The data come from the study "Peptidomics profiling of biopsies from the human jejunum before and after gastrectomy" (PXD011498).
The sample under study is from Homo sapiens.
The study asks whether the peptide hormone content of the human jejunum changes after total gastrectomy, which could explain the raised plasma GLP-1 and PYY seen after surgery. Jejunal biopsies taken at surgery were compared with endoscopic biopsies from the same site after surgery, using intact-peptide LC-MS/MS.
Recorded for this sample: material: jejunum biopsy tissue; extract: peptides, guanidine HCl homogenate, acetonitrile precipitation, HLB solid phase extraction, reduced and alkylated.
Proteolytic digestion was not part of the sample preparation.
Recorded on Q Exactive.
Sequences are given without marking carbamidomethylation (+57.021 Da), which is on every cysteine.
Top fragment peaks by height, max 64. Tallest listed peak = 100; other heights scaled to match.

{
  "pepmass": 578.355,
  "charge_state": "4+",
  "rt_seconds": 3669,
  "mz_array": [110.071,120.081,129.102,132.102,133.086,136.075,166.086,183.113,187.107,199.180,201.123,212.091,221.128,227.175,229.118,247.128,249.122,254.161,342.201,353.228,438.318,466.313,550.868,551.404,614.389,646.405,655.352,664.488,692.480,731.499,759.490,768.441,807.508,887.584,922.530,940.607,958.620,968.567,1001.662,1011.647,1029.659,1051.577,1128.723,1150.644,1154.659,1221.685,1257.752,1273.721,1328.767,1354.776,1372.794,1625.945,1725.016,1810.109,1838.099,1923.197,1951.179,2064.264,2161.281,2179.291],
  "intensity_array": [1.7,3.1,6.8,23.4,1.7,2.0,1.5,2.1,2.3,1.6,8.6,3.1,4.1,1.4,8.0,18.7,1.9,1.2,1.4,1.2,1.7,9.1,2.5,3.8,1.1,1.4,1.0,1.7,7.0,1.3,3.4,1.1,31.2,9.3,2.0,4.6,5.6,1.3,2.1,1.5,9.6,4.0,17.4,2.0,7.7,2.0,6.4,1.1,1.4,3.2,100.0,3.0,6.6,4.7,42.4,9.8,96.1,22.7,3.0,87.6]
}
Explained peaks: 132.102 -> y1 +L, 247.128 -> y2 +D, 249.122 -> b2 +TF, 646.405 -> b5 +LRK, 759.490 -> b6 +I, 887.584 -> b7 +K, 958.620 -> b8 +A, 1029.659 -> b9 +A, 1128.723 -> b10 +V, 1372.794 -> b12 +ED, 1625.945 -> b14 +PR, 1725.016 -> b15 +V, 1838.099 -> b16 +L, 1951.179 -> b17 +L, 2064.264 -> b18 +L, 2179.291 -> b19 +D, 229.118 -> y2-H2O, 342.201 -> y3-H2O, 940.607 -> b8-H2O, 1011.647 -> b9-H2O, 1354.776 -> b12-H2O, 2161.281 -> b19-H2O, 221.128 -> a2, 1001.662 -> a9, 1810.109 -> a16, 1923.197 -> a17, 199.180 -> int. LL-CO, 227.175 -> int. LL, 254.161 -> int. PR, 353.228 -> int. PRV, 466.313 -> int. PRVL, 692.480 -> int. PRVLLL, 120.081 -> imm F
Top candidate: TFLRKIKAAVEDPRVLLLDL
How sure: very high, 99%
Other contenders: nothing close
Chemical formula: C107H184N28O28 | Calculated monoisotopic mass: 2309.3835 Da | Explained intensity: 83% | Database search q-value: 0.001 | Measured neutral mass: 2309.391 Da